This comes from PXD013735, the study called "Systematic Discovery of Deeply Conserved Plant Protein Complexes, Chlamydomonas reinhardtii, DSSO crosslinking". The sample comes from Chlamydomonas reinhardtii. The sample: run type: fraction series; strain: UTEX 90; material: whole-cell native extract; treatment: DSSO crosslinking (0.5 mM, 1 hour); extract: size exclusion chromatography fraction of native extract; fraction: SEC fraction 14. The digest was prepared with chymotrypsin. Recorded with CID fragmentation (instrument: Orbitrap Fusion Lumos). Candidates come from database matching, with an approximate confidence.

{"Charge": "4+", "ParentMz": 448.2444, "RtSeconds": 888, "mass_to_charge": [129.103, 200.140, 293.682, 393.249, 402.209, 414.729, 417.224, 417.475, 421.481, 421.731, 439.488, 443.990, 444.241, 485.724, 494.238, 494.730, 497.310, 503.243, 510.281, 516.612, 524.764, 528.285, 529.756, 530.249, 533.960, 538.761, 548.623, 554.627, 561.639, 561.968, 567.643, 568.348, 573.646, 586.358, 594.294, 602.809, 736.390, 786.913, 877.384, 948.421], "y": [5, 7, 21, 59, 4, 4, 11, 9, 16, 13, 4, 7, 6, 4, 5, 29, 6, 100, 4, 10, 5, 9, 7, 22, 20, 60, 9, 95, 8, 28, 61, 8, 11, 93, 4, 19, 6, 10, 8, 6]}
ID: KNGFREGSEAKPKVATA
Reliability: 99%
Modified residues: none
Molecular formula: C77H128N24O25
Calculated mass: 1788.9482 Da
Error: +0.1 ppm
Intensity explained: 80%
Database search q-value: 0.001
From protein: Ribosomal protein L37 (CHLRE_10g430400v5, A8IBG1)
Taxon: Chlamydomonas reinhardtii
Residues whose order the peaks leave open: G3-E9, P12-V14
Assignments: 200.140 (int. AK); 293.682 (y6^2+); 393.249 (y8^2+); 402.209 (b11^3+); 443.990 (parent-NH3^4+); 444.241 (parent-NH3^4+ isotope); 494.238 (b9-H2O^2+); 494.730 (b9-NH3^2+); 497.310 (int. PKVAT); 503.243 (b9^2+); 510.281 (b14^3+); 516.612 (y15^3+); 529.756 (b10-H2O^2+); 530.249 (b10-NH3^2+); 533.960 (b15^3+); 538.761 (b10^2+); 554.627 (y16^3+); 567.643 (b16^3+); 568.348 (y6-H2O); 586.358 (y6); 594.294 (b11-NH3^2+); 602.809 (b11^2+)